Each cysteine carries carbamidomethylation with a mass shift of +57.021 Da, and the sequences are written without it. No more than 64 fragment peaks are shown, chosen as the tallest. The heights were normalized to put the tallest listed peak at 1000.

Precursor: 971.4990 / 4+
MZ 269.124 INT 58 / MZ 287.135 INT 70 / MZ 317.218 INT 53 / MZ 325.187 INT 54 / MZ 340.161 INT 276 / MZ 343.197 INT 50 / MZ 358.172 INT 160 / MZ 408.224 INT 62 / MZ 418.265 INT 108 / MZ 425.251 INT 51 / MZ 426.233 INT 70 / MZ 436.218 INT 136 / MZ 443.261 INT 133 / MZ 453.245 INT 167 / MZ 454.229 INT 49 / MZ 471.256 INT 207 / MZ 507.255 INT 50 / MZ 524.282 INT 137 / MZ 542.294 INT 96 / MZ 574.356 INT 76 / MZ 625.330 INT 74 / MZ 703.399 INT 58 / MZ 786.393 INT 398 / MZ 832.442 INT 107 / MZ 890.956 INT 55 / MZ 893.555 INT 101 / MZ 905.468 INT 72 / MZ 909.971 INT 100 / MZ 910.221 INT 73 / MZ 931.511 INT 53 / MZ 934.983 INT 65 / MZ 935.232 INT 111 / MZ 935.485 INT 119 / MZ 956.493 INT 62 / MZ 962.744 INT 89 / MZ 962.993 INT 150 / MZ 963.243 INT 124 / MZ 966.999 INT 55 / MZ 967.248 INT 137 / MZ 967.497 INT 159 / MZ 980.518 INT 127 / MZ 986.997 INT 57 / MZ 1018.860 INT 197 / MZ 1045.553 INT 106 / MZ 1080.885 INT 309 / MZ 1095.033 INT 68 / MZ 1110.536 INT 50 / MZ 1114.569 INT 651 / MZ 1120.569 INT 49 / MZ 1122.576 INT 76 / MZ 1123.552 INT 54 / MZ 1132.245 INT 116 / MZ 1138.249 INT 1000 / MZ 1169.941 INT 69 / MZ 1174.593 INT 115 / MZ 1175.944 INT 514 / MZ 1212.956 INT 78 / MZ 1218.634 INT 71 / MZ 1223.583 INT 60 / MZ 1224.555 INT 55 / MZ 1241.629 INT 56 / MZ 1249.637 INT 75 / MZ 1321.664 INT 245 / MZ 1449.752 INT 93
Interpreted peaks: 317.218 [y3 +VAK], 418.265 [y4 +T], 574.356 [y6 +GV], 703.399 [y7 +E], 832.442 [y8 +E], 931.511 [y9 +V], 1045.553 [y10 +N], 1174.593 [y11 +E], 1321.664 [y12 +F], 1449.752 [y13 +K], 905.468 [y17²⁺], 986.997 [y18²⁺ +Y], 1095.033 [y20²⁺ +SE], 1249.637 [y23²⁺ +PIV], 980.518 [y27³⁺], 1018.860 [y28³⁺ +D], 1080.885 [y29³⁺ +W], 1114.569 [y30³⁺ +T], 1138.249 [y31³⁺ +A], 1175.944 [y32³⁺ +L], 1218.634 [y33³⁺ +Q], 358.172 [b4], 471.256 [b5 +L], 542.294 [b6 +A], 343.197 [y7-H2O²⁺], 340.161 [b4-H2O], 453.245 [b5-H2O], 454.229 [b5-NH3], 524.282 [b6-H2O], 625.330 [b7-H2O], 443.261 [a5], 966.999 [precursor-H2O⁴⁺], 967.248 [precursor-NH3⁴⁺], 269.124 [int. GTQ-H2O], 287.135 [int. GTQ], 967.497 [precursor-NH3⁴⁺+i]
First choice: AGTQLATWDALTRPIVSEYTGTTKFENVEEGVTVAK (0.99)
Modified residues: none | Chemical formula: C172H272N44O58 | Share of listed intensity explained: 70% | Protein: DNA-directed RNA polymerase subunit beta' (rpoC, Q0K607) | Location: 1020-1055 | Residues whose order the peaks leave open: A1-T3, A10-R13, P14-V16, S17-E18, T20-T23, G31-V32, V34-K36

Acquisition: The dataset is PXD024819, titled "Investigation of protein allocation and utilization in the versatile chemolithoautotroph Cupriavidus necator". Origin (species): Cupriavidus necator H16. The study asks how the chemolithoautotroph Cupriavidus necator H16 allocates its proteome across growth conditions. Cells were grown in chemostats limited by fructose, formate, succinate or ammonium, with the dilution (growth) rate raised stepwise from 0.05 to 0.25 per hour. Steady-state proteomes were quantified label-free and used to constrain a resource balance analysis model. Experimental condition: strain: H16 (DSM 428); genome: GCA_000009285.2; material: whole cells; setting: chemostat steady state; medium: minimal medium, ammonium limitation (fructose carbon source); dilution rate: 0.20 per hour. Digestion enzyme: trypsin. Acquisition details: instrument Q Exactive HF, fragmentation HCD.